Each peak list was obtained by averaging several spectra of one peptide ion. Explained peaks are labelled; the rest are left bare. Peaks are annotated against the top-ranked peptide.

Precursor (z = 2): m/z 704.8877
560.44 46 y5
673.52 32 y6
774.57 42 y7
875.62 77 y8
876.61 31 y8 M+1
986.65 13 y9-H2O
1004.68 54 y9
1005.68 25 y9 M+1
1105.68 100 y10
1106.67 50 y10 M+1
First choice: FGVTETTLLSVNK, probability 99%
Molecular formula: C63H105N15O21
Theoretical neutral mass: 1407.7609 Da
Backbone bonds with an ion: 6 of 12

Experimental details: The sample was sourced from Zea mays. These are HCD spectra. Fragment m/z values are accurate only to about 0.5.